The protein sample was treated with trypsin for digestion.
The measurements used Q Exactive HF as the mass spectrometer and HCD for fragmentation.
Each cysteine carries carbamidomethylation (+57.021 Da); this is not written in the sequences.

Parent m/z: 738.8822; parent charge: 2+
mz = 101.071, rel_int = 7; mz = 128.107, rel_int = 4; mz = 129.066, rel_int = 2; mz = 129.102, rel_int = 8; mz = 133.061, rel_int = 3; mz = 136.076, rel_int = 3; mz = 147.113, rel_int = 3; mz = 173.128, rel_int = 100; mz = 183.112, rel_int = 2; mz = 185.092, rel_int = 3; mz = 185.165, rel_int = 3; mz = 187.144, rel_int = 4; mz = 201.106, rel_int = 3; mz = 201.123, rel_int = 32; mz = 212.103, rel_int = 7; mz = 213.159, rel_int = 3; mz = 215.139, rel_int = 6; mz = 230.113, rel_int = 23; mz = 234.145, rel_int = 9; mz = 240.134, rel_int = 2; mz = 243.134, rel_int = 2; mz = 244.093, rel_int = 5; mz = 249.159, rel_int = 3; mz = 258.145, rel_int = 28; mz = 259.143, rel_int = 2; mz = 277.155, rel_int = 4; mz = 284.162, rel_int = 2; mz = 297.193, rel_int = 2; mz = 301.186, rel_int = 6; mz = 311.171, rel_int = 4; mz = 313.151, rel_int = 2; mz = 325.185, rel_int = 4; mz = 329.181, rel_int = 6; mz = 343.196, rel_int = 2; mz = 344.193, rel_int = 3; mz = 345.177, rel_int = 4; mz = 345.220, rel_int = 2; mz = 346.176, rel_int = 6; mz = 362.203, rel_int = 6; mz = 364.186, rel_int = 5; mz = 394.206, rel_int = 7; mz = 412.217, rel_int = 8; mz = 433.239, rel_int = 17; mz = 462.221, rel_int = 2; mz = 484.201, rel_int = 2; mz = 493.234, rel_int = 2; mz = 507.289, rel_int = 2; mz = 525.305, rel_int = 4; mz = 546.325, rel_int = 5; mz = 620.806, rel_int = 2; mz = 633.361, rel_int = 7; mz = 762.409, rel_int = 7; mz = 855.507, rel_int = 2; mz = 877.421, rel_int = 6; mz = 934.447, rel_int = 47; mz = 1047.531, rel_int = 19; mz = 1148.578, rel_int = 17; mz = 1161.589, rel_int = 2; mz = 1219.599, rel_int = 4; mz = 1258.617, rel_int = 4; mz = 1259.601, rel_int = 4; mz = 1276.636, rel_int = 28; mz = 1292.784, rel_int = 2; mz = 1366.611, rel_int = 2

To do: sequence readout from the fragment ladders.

The precursor is at m/z 738.8822, its charge is 2+, and its neutral mass is 1475.750 Da.

Here is the y series, read from the C-terminus and starting from water plus a proton (19.018):
y1 147.113: +128.095 = K
y2 234.145: +87.032 = S
y3 362.203: +128.058 = Q
y4 433.239: +71.036 = A
y5 546.325: +113.086 = L/I
y6 633.361: +87.036 = S
y8 877.421: +244.060 = tentatively D + E, order unknown
y9 934.447: +57.026 = G
y10 1047.531: +113.084 = L/I
y11 1148.578: +101.047 = T
y? 1276.636: +128.058 = tentatively Q, or A + G, order unknown
Mass difference, last y ion to MH+: 200.12 = tentatively L/I + S, or T + V, order unknown

Beginning at a proton (1.007), read the b ions from the N-terminus:
b2 201.123: +200.116 = tentatively L/I + S, or T + V, order unknown
b3 258.145: +57.022 = G
b4 329.181: +71.036 = A

Together the steps give [200.116 Da]GATLG[244.060 Da]SLAQSK, with each open stretch written as its mass. I and L are not distinguished.

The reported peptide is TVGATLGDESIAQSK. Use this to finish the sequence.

200.116 Da is TV, whose residues add up to 200.116.
244.060 Da is DE, whose residues add up to 244.070.
The whole peptide comes to 1475.747 Da, against 1475.750 measured.

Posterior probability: 99%
Marked peaks:
  101.071 immonium Q
  129.066 internal-GA
  129.102 y1-H2O
  147.113 y1
  173.128 a2
  183.112 b2-H2O
  187.144 internal-TL-CO
  201.123 b2
  212.103 internal-GAT-H2O
  215.139 internal-TL
  230.113 internal-GAT
  234.145 y2
  240.134 b3-H2O
  258.145 b3
  301.186 a4
  311.171 b4-H2O
  329.181 b4
  343.196 internal-GATL
  344.193 y3-H2O
  345.177 y3-NH3
  362.203 y3
  412.217 b5-H2O
  433.239 y4
  525.305 b6-H2O
  546.325 y5
  633.361 y6
  877.421 y8
  934.447 y9
  1047.531 y10
  1148.578 y11
  1258.617 y13-H2O
  1259.601 y13-NH3
  1276.636 y13